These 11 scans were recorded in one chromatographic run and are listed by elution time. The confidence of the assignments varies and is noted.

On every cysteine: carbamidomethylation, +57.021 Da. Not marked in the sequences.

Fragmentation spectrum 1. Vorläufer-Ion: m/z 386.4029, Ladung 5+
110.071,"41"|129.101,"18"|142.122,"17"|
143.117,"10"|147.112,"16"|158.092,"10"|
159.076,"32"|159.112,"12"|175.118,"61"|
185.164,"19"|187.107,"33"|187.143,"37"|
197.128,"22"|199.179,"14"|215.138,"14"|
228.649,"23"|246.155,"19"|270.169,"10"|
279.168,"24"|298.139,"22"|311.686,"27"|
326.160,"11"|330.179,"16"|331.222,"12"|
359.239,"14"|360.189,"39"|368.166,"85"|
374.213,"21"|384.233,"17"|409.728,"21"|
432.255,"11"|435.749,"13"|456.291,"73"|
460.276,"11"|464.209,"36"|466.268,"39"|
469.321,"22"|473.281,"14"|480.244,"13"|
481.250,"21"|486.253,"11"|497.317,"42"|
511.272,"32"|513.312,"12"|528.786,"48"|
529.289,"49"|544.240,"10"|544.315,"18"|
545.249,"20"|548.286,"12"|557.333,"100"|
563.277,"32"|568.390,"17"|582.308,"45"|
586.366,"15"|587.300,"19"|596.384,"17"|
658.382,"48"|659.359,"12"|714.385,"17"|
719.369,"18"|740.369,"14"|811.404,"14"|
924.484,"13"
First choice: DAVSNARPVDALHAHQAR
Estimated confidence: good
Calculated mass: 1926.9773 Da
Precursor mass error: +0.4 ppm
Share of listed intensity explained: 21%
Cleavages seen: 8 of 17
Protein match: DNA-binding protein Rv2175c (Rv2175c, O53509)
Neutral mass: 1926.978 Da
Order not shown by the fragments: D1-V3, S4-P8, V9-L12
Ions assigned:
110.071,"41" "Imm-H"|129.101,"18" "none"|142.122,"17" "none"|
143.117,"10" "none"|147.112,"16" "none"|158.092,"10" "y1-NH3"|
159.076,"32" "a2"|159.112,"12" "none"|175.118,"61" "y1"|
185.164,"19" "none"|187.107,"33" "none"|187.143,"37" "none"|
197.128,"22" "none"|199.179,"14" "none"|215.138,"14" "none"|
228.649,"23" "none"|246.155,"19" "y2"|270.169,"10" "none"|
279.168,"24" "none"|298.139,"22" "none"|311.686,"27" "none"|
326.160,"11" "none"|330.179,"16" "none"|331.222,"12" "none"|
359.239,"14" "none"|360.189,"39" "y6++"|368.166,"85" "none"|
374.213,"21" "y3"|384.233,"17" "none"|409.728,"21" "none"|
432.255,"11" "none"|435.749,"13" "none"|456.291,"73" "none"|
460.276,"11" "none"|464.209,"36" "none"|466.268,"39" "none"|
469.321,"22" "none"|473.281,"14" "none"|480.244,"13" "none"|
481.250,"21" "none"|486.253,"11" "none"|497.317,"42" "none"|
511.272,"32" "y4"|513.312,"12" "none"|528.786,"48" "none"|
529.289,"49" "none"|544.240,"10" "none"|544.315,"18" "none"|
545.249,"20" "none"|548.286,"12" "y15+++"|557.333,"100" "none"|
563.277,"32" "none"|568.390,"17" "none"|582.308,"45" "y5"|
586.366,"15" "none"|587.300,"19" "none"|596.384,"17" "none"|
658.382,"48" "none"|659.359,"12" "none"|714.385,"17" "none"|
719.369,"18" "y6"|740.369,"14" "none"|811.404,"14" "b8"|
924.484,"13" "none"
Further peaks fit a co-eluting peptide: RAGVLVVSSDR (3+, m/z 386.89): 384.233 (b4), 464.209 (y4), 497.317 (b5), 563.277 (y5), 596.384 (b6)

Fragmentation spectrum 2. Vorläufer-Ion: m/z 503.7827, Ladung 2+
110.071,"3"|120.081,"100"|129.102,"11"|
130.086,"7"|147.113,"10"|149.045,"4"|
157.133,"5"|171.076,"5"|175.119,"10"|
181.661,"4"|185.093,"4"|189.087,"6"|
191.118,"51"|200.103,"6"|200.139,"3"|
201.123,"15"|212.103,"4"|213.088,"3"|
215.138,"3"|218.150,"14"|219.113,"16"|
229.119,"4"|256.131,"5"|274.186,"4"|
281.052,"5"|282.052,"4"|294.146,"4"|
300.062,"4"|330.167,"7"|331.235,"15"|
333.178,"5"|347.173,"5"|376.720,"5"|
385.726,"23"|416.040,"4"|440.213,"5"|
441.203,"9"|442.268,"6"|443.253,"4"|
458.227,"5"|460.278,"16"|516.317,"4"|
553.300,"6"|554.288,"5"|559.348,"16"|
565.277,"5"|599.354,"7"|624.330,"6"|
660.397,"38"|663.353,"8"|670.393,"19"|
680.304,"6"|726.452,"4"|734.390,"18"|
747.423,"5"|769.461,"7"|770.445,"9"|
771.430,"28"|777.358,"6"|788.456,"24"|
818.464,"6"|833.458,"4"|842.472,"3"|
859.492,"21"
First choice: FAQTVELAK
Estimated confidence: firm
Calculated mass: 1005.5495 Da
Precursor mass error: +1.3 ppm
Share of listed intensity explained: 67%
Cleavages seen: 8 of 8
Protein match: Uncharacterized protein Rv0647c (Rv0647c, P9WQI1)
Neutral mass: 1005.551 Da
Order not shown by the fragments: none
Ions assigned:
110.071,"3" "none"|120.081,"100" "Imm-F"|129.102,"11" "y1-H2O"|
130.086,"7" "y1-NH3"|147.113,"10" "y1"|149.045,"4" "none"|
157.133,"5" "none"|171.076,"5" "none"|175.119,"10" "none"|
181.661,"4" "none"|185.093,"4" "none"|189.087,"6" "none"|
191.118,"51" "a2"|200.103,"6" "int(AQ)"|200.139,"3" "y2-H2O"|
201.123,"15" "y2-NH3"|212.103,"4" "none"|213.088,"3" "none"|
215.138,"3" "none"|218.150,"14" "y2"|219.113,"16" "b2"|
229.119,"4" "none"|256.131,"5" "none"|274.186,"4" "none"|
281.052,"5" "none"|282.052,"4" "none"|294.146,"4" "none"|
300.062,"4" "none"|330.167,"7" "int(TVE)"|331.235,"15" "y3"|
333.178,"5" "none"|347.173,"5" "b3"|376.720,"5" "none"|
385.726,"23" "y7-H2O++"|416.040,"4" "none"|440.213,"5" "none"|
441.203,"9" "none"|442.268,"6" "y4-H2O"|443.253,"4" "y4-NH3"|
458.227,"5" "int(QTVE)"|460.278,"16" "y4"|516.317,"4" "none"|
553.300,"6" "none"|554.288,"5" "none"|559.348,"16" "y5"|
565.277,"5" "none"|599.354,"7" "none"|624.330,"6" "none"|
660.397,"38" "y6"|663.353,"8" "none"|670.393,"19" "none"|
680.304,"6" "none"|726.452,"4" "none"|734.390,"18" "none"|
747.423,"5" "none"|769.461,"7" "none"|770.445,"9" "y7-H2O"|
771.430,"28" "y7-NH3"|777.358,"6" "none"|788.456,"24" "y7"|
818.464,"6" "none"|833.458,"4" "none"|842.472,"3" "y8-NH3"|
859.492,"21" "y8"
Further peaks fit a co-eluting peptide: DIPDNEFR (2+, m/z 503.24): 175.119 (y1), 229.119 (b2), 441.203 (b4), 565.277 (y4), 680.304 (y5), 777.358 (y6)

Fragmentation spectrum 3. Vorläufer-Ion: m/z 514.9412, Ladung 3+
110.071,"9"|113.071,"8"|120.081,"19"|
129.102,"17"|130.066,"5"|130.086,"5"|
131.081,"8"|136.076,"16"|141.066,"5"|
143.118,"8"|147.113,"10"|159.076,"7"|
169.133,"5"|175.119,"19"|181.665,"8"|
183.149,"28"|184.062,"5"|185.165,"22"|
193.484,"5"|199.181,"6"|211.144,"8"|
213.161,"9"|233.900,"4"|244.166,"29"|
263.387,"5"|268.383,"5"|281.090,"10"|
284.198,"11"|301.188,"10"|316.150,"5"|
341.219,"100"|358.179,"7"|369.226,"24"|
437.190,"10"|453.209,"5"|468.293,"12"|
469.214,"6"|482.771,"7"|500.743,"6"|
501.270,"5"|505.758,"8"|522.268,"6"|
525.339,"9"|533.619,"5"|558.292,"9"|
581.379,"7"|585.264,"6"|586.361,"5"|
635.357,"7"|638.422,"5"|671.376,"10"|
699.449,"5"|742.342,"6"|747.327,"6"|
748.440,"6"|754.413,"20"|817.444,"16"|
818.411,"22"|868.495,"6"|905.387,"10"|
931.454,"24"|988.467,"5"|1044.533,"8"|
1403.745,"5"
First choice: GTGGNHAFYLAIPPK
Estimated confidence: good
Calculated mass: 1541.7991 Da
Precursor mass error: +1.8 ppm
Share of listed intensity explained: 35%
Cleavages seen: 6 of 14
Protein match: Glucose-6-phosphate 1-dehydrogenase 2 (zwf2, P9WN73)
Neutral mass: 1541.802 Da
Order not shown by the fragments: G1-T2, G3-Y9, A11-I12
Ions assigned:
110.071,"9" "Imm-H"|113.071,"8" "none"|120.081,"19" "Imm-F"|
129.102,"17" "y1-H2O"|130.066,"5" "none"|130.086,"5" "y1-NH3"|
131.081,"8" "a2"|136.076,"16" "Imm-Y"|141.066,"5" "b2-H2O"|
143.118,"8" "none"|147.113,"10" "y1"|159.076,"7" "b2"|
169.133,"5" "none"|175.119,"19" "none"|181.665,"8" "none"|
183.149,"28" "none"|184.062,"5" "none"|185.165,"22" "none"|
193.484,"5" "none"|199.181,"6" "none"|211.144,"8" "none"|
213.161,"9" "none"|233.900,"4" "none"|244.166,"29" "y2"|
263.387,"5" "none"|268.383,"5" "none"|281.090,"10" "none"|
284.198,"11" "none"|301.188,"10" "none"|316.150,"5" "none"|
341.219,"100" "y3"|358.179,"7" "none"|369.226,"24" "none"|
437.190,"10" "none"|453.209,"5" "none"|468.293,"12" "none"|
469.214,"6" "none"|482.771,"7" "none"|500.743,"6" "none"|
501.270,"5" "none"|505.758,"8" "none"|522.268,"6" "none"|
525.339,"9" "y5"|533.619,"5" "none"|558.292,"9" "none"|
581.379,"7" "none"|585.264,"6" "none"|586.361,"5" "none"|
635.357,"7" "none"|638.422,"5" "y6"|671.376,"10" "none"|
699.449,"5" "none"|742.342,"6" "none"|747.327,"6" "none"|
748.440,"6" "none"|754.413,"20" "none"|817.444,"16" "none"|
818.411,"22" "none"|868.495,"6" "none"|905.387,"10" "b9"|
931.454,"24" "none"|988.467,"5" "none"|1044.533,"8" "none"|
1403.745,"5" "none"

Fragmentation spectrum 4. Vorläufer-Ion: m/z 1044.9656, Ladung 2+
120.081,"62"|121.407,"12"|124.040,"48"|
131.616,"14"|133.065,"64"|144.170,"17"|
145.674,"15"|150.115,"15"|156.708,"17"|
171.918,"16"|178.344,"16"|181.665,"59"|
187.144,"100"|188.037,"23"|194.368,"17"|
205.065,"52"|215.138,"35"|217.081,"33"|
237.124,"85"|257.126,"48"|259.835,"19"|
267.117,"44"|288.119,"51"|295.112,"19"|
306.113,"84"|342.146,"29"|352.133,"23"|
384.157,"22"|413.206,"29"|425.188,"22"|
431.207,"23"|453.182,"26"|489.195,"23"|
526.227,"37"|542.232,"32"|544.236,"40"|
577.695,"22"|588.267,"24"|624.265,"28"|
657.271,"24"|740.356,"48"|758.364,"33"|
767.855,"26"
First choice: TISEAGQAM[Oxidation]ASTEGNVTGMFA
Estimated confidence: fair
Runners-up: TISEAGQAMASTEGNVTGM[Oxidation]FA (speculative)
Protein match: 6 kDa early secretory antigenic target (esxA, P9WNK7)
Neutral mass: 2087.917 Da
Ions assigned, taking the likeliest candidate:
120.081,"62" "Imm-F"|121.407,"12" "none"|124.040,"48" "none"|
131.616,"14" "none"|133.065,"64" "none"|144.170,"17" "none"|
145.674,"15" "none"|150.115,"15" "none"|156.708,"17" "none"|
171.918,"16" "none"|178.344,"16" "none"|181.665,"59" "none"|
187.144,"100" "a2"|188.037,"23" "none"|194.368,"17" "none"|
205.065,"52" "none"|215.138,"35" "b2"|217.081,"33" "none"|
237.124,"85" "y2"|257.126,"48" "int(AGQ)"|259.835,"19" "none"|
267.117,"44" "none"|288.119,"51" "int(SEA)"|295.112,"19" "none"|
306.113,"84" "int(M[Oxidation]AS)"|342.146,"29" "none"|352.133,"23" "none"|
384.157,"22" "none"|413.206,"29" "b4-H2O"|425.188,"22" "y4"|
431.207,"23" "b4"|453.182,"26" "none"|489.195,"23" "none"|
526.227,"37" "y5"|542.232,"32" "none"|544.236,"40" "none"|
577.695,"22" "none"|588.267,"24" "none"|624.265,"28" "none"|
657.271,"24" "none"|740.356,"48" "b8-H2O"|758.364,"33" "b8"|
767.855,"26" "none"

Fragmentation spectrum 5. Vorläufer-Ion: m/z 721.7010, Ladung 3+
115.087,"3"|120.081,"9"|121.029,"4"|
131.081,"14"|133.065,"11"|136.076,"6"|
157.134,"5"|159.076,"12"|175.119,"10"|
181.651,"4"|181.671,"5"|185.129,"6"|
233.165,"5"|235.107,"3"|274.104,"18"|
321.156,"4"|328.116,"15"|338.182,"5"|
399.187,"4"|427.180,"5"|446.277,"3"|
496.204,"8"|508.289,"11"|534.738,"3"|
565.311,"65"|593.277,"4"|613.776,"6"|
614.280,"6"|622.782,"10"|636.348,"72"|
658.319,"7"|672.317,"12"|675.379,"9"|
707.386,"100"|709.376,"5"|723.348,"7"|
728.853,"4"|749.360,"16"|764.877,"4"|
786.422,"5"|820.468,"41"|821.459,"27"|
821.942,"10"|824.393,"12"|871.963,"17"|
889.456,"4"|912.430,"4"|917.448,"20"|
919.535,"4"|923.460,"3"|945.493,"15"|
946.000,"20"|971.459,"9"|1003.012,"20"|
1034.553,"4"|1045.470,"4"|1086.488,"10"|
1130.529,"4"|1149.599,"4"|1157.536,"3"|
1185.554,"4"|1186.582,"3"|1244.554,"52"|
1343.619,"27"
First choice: SADFTARPAPDDVLAAGGLYR
Estimated confidence: firm
Calculated mass: 2162.0756 Da
Precursor mass error: +2.6 ppm
Share of listed intensity explained: 78%
Cleavages seen: 14 of 20
Protein match: Biotin-dependent 3-methylcrotonyl-coenzyme A carboxylase alpha1 subunit (accA1, P9WPQ3)
Neutral mass: 2162.081 Da
Order not shown by the fragments: S1-A2, T5-R7, P8-A9, G18-L19
Ions assigned:
115.087,"3" "none"|120.081,"9" "Imm-F"|121.029,"4" "none"|
131.081,"14" "a2"|133.065,"11" "none"|136.076,"6" "Imm-Y"|
157.134,"5" "int(LA-CO)"|159.076,"12" "b2"|175.119,"10" "y1"|
181.651,"4" "none"|181.671,"5" "none"|185.129,"6" "int(LA)"|
233.165,"5" "none"|235.107,"3" "none"|274.104,"18" "b3"|
321.156,"4" "y2-NH3"|328.116,"15" "int(PDD)"|338.182,"5" "y2"|
399.187,"4" "none"|427.180,"5" "int(PDDV)"|446.277,"3" "none"|
496.204,"8" "int(PAPDD)"|508.289,"11" "y4"|534.738,"3" "none"|
565.311,"65" "y5"|593.277,"4" "none"|613.776,"6" "b12-H2O++"|
614.280,"6" "b12-H2O++ 13C"|622.782,"10" "b12++"|636.348,"72" "y6"|
658.319,"7" "none"|672.317,"12" "b13++"|675.379,"9" "none"|
707.386,"100" "y7"|709.376,"5" "none"|723.348,"7" "none"|
728.853,"4" "b14++"|749.360,"16" "b7"|764.877,"4" "none"|
786.422,"5" "none"|820.468,"41" "y8"|821.459,"27" "none"|
821.942,"10" "none"|824.393,"12" "none"|871.963,"17" "y17++"|
889.456,"4" "a9"|912.430,"4" "none"|917.448,"20" "b9"|
919.535,"4" "y9"|923.460,"3" "none"|945.493,"15" "y18++"|
946.000,"20" "y18++ 13C"|971.459,"9" "none"|1003.012,"20" "y19++"|
1034.553,"4" "none"|1045.470,"4" "none"|1086.488,"10" "none"|
1130.529,"4" "none"|1149.599,"4" "y11"|1157.536,"3" "none"|
1185.554,"4" "none"|1186.582,"3" "none"|1244.554,"52" "b12"|
1343.619,"27" "b13"

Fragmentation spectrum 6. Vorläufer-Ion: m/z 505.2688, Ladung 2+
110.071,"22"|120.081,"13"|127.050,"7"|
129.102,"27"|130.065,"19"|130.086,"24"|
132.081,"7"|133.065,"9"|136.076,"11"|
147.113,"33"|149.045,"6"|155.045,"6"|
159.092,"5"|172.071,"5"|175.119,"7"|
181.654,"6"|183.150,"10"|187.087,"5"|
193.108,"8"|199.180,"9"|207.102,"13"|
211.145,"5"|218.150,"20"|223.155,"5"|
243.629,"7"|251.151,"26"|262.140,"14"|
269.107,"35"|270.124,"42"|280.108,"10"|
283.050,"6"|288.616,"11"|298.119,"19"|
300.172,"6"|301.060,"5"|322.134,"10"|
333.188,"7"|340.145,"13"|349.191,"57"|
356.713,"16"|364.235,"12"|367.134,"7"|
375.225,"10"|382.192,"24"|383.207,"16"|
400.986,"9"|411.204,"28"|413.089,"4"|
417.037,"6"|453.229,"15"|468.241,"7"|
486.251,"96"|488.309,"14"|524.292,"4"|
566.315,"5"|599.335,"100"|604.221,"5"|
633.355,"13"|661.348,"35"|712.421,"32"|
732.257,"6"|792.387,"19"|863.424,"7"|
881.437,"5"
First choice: [Gln->pyro-Glu]-QWILHMAK
Estimated confidence: firm
Calculated mass: 1008.5215 Da
Precursor mass error: +1.5 ppm
Share of listed intensity explained: 74%
Cleavages seen: 6 of 7
Protein match: ESX-1 secretion-associated protein EspB (espB, P9WJD9)
Neutral mass: 1008.523 Da
Order not shown by the fragments: Q1-W2
Ions assigned:
110.071,"22" "Imm-H"|120.081,"13" "none"|127.050,"7" "none"|
129.102,"27" "y1-H2O"|130.065,"19" "none"|130.086,"24" "y1-NH3"|
132.081,"7" "none"|133.065,"9" "none"|136.076,"11" "none"|
147.113,"33" "y1"|149.045,"6" "none"|155.045,"6" "none"|
159.092,"5" "Imm-W"|172.071,"5" "none"|175.119,"7" "none"|
181.654,"6" "none"|183.150,"10" "none"|187.087,"5" "none"|
193.108,"8" "none"|199.180,"9" "none"|207.102,"13" "none"|
211.145,"5" "none"|218.150,"20" "y2"|223.155,"5" "int(LH-CO)"|
243.629,"7" "y4++"|251.151,"26" "int(LH)"|262.140,"14" "none"|
269.107,"35" "int(HM)"|270.124,"42" "a2"|280.108,"10" "b2-H2O"|
283.050,"6" "none"|288.616,"11" "none"|298.119,"19" "b2"|
300.172,"6" "y5++"|301.060,"5" "none"|322.134,"10" "none"|
333.188,"7" "none"|340.145,"13" "int(HMA)"|349.191,"57" "y3"|
356.713,"16" "y6++"|364.235,"12" "int(ILH)"|367.134,"7" "none"|
375.225,"10" "none"|382.192,"24" "int(LHM)"|383.207,"16" "a3"|
400.986,"9" "none"|411.204,"28" "b3"|413.089,"4" "none"|
417.037,"6" "none"|453.229,"15" "int(LHMA)"|468.241,"7" "y4-H2O"|
486.251,"96" "y4"|488.309,"14" "none"|524.292,"4" "b4"|
566.315,"5" "none"|599.335,"100" "y5"|604.221,"5" "none"|
633.355,"13" "a5"|661.348,"35" "b5"|712.421,"32" "y6"|
732.257,"6" "none"|792.387,"19" "b6"|863.424,"7" "b7"|
881.437,"5" "none"

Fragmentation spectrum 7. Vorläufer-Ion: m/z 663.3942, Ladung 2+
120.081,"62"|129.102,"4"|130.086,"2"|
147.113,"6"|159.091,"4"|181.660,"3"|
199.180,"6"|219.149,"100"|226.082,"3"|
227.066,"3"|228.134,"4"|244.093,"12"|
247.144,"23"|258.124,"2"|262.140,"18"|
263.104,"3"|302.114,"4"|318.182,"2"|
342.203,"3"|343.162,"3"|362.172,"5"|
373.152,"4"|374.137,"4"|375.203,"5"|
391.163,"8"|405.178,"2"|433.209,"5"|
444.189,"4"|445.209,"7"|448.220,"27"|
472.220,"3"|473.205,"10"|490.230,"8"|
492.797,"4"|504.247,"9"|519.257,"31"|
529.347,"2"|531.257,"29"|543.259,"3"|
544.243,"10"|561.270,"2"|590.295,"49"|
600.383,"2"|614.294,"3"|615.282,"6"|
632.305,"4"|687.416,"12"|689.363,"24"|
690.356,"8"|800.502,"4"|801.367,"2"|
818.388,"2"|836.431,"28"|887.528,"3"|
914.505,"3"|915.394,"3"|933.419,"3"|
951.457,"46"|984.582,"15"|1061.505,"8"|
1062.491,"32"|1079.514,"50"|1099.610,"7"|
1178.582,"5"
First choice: LLDPSISAAGILR
Estimated confidence: good
Calculated mass: 1324.7715 Da
Precursor mass error: +1.8 ppm
Share of listed intensity explained: 8%
Cleavages seen: 7 of 12
Protein match: Uncharacterized NTE family protein Rv1063c (Rv1063c, P9WIY9)
Neutral mass: 1324.774 Da
Order not shown by the fragments: A9-R13
Ions assigned:
120.081,"62" "none"|129.102,"4" "none"|130.086,"2" "none"|
147.113,"6" "none"|159.091,"4" "none"|181.660,"3" "none"|
199.180,"6" "a2"|219.149,"100" "none"|226.082,"3" "none"|
227.066,"3" "none"|228.134,"4" "none"|244.093,"12" "none"|
247.144,"23" "none"|258.124,"2" "none"|262.140,"18" "none"|
263.104,"3" "none"|302.114,"4" "none"|318.182,"2" "none"|
342.203,"3" "b3"|343.162,"3" "none"|362.172,"5" "none"|
373.152,"4" "none"|374.137,"4" "none"|375.203,"5" "none"|
391.163,"8" "none"|405.178,"2" "none"|433.209,"5" "none"|
444.189,"4" "none"|445.209,"7" "none"|448.220,"27" "none"|
472.220,"3" "none"|473.205,"10" "none"|490.230,"8" "none"|
492.797,"4" "y10++"|504.247,"9" "none"|519.257,"31" "none"|
529.347,"2" "y5"|531.257,"29" "none"|543.259,"3" "none"|
544.243,"10" "none"|561.270,"2" "none"|590.295,"49" "none"|
600.383,"2" "y6"|614.294,"3" "none"|615.282,"6" "none"|
632.305,"4" "none"|687.416,"12" "y7"|689.363,"24" "none"|
690.356,"8" "none"|800.502,"4" "y8"|801.367,"2" "none"|
818.388,"2" "none"|836.431,"28" "none"|887.528,"3" "y9"|
914.505,"3" "none"|915.394,"3" "none"|933.419,"3" "none"|
951.457,"46" "none"|984.582,"15" "y10"|1061.505,"8" "none"|
1062.491,"32" "none"|1079.514,"50" "none"|1099.610,"7" "y11"|
1178.582,"5" "none"
Further peaks fit a co-eluting peptide: FVQDFVAAWDK (2+, m/z 663.33): 147.113 (y1), 247.144 (b2), 262.140 (y2), 375.203 (b3), 448.220 (y3), 490.230 (b4), 519.257 (y4), 590.295 (y5), 689.363 (y6), 836.431 (y7), 951.457 (y8), 1079.514 (y9), 1178.582 (y10)

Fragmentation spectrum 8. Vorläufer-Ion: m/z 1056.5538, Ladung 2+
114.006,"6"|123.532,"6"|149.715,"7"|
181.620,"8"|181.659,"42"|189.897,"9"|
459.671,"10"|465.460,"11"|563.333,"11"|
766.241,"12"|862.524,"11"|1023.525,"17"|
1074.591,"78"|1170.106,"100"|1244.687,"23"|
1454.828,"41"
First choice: LANDDEPLGLPDSVLAGFIR
Estimated confidence: good
Calculated mass: 2111.0899 Da
Precursor mass error: +1.5 ppm
Share of listed intensity explained: 42%
Cleavages seen: 5 of 19
Protein match: Ribonuclease VapC43 (vapC43, P9WF55)
Neutral mass: 2111.093 Da
Order not shown by the fragments: L1-E6, P7-L8, G9-L10, P11-D12, S13-L15, A16-R20
Ions assigned:
114.006,"6" "none"|123.532,"6" "none"|149.715,"7" "none"|
181.620,"8" "none"|181.659,"42" "none"|189.897,"9" "none"|
459.671,"10" "none"|465.460,"11" "none"|563.333,"11" "y5"|
766.241,"12" "none"|862.524,"11" "y8"|1023.525,"17" "none"|
1074.591,"78" "y10"|1170.106,"100" "none"|1244.687,"23" "y12"|
1454.828,"41" "y14"

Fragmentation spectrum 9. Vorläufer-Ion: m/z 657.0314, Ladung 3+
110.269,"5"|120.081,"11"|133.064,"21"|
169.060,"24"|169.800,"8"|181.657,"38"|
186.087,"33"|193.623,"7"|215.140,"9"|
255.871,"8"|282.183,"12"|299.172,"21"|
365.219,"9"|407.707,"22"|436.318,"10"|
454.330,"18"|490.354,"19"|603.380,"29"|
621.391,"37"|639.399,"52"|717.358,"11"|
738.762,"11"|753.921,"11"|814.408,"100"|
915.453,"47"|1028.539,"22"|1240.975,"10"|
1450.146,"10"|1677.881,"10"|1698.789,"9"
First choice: GQLFPLATLLTPNLDEAR
Estimated confidence: good
Calculated mass: 1968.0680 Da
Precursor mass error: +2.2 ppm
Share of listed intensity explained: 49%
Cleavages seen: 6 of 17
Protein match: Hydroxymethylpyrimidine/phosphomethylpyrimidine kinase (thiD, P9WG77)
Neutral mass: 1968.072 Da
Order not shown by the fragments: G1-Q2, F4-L9, N13-R18
Ions assigned:
110.269,"5" "none"|120.081,"11" "Imm-F"|133.064,"21" "none"|
169.060,"24" "b2-NH3"|169.800,"8" "none"|181.657,"38" "none"|
186.087,"33" "b2"|193.623,"7" "none"|215.140,"9" "int(TL)"|
255.871,"8" "none"|282.183,"12" "int(PLA)"|299.172,"21" "b3"|
365.219,"9" "none"|407.707,"22" "y7++"|436.318,"10" "none"|
454.330,"18" "none"|490.354,"19" "none"|603.380,"29" "none"|
621.391,"37" "none"|639.399,"52" "none"|717.358,"11" "y6"|
738.762,"11" "none"|753.921,"11" "none"|814.408,"100" "y7"|
915.453,"47" "y8"|1028.539,"22" "y9"|1240.975,"10" "none"|
1450.146,"10" "none"|1677.881,"10" "none"|1698.789,"9" "none"

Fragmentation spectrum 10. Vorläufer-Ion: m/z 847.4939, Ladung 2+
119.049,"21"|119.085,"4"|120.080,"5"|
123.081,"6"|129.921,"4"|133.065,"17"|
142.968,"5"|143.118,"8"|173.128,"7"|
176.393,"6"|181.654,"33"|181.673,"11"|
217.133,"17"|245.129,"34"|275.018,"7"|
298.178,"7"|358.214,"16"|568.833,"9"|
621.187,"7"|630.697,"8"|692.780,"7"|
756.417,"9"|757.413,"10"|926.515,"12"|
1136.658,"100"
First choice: SLPFLPIGIGPWVAAR
Estimated confidence: good
Calculated mass: 1692.9715 Da
Precursor mass error: +1.0 ppm
Share of listed intensity explained: 58%
Cleavages seen: 4 of 15
Protein match: Conserved protein (Rv3091, I6YB49)
Neutral mass: 1692.973 Da
Order not shown by the fragments: S1-P3, F4-L5, P6-I7, G8-I9, G10-R16
Ions assigned:
119.049,"21" "none"|119.085,"4" "none"|120.080,"5" "Imm-F"|
123.081,"6" "none"|129.921,"4" "none"|133.065,"17" "none"|
142.968,"5" "none"|143.118,"8" "none"|173.128,"7" "a2"|
176.393,"6" "none"|181.654,"33" "none"|181.673,"11" "none"|
217.133,"17" "int(PF-CO)"|245.129,"34" "int(PF)"|275.018,"7" "none"|
298.178,"7" "b3"|358.214,"16" "int(LPF)"|568.833,"9" "y11++"|
621.187,"7" "none"|630.697,"8" "none"|692.780,"7" "none"|
756.417,"9" "y7"|757.413,"10" "none"|926.515,"12" "y9"|
1136.658,"100" "y11"

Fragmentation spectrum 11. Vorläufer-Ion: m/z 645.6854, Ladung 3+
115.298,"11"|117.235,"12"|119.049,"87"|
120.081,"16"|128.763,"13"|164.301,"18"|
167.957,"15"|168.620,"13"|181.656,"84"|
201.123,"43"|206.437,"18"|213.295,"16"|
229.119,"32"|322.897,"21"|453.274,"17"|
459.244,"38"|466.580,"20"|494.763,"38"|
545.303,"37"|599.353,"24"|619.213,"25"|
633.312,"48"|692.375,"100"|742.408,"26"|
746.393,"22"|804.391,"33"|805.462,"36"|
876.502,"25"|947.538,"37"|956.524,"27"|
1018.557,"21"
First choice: M[Oxidation]IAGTVGSALAAALFADIAR
Estimated confidence: good
Calculated mass: 1934.0295 Da
Precursor mass error: +2.5 ppm
Share of listed intensity explained: 31%
Cleavages seen: 7 of 19
Protein match: Conserved protein (Rv1770, O06803)
Neutral mass: 1934.034 Da
Order not shown by the fragments: M1-A9, A16-R20
Ions assigned:
115.298,"11" "none"|117.235,"12" "none"|119.049,"87" "none"|
120.081,"16" "Imm-F"|128.763,"13" "none"|164.301,"18" "none"|
167.957,"15" "none"|168.620,"13" "none"|181.656,"84" "none"|
201.123,"43" "none"|206.437,"18" "none"|213.295,"16" "none"|
229.119,"32" "none"|322.897,"21" "none"|453.274,"17" "none"|
459.244,"38" "none"|466.580,"20" "none"|494.763,"38" "none"|
545.303,"37" "y5"|599.353,"24" "none"|619.213,"25" "none"|
633.312,"48" "none"|692.375,"100" "y6"|742.408,"26" "none"|
746.393,"22" "none"|804.391,"33" "b9"|805.462,"36" "y7"|
876.502,"25" "y8"|947.538,"37" "y9"|956.524,"27" "none"|
1018.557,"21" "y10"

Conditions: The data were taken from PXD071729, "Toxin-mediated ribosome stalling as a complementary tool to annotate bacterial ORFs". Origin (species): Mycobacterium tuberculosis H37Rv. The proteins underwent trypsin digestion. The measurements were made on Orbitrap Eclipse.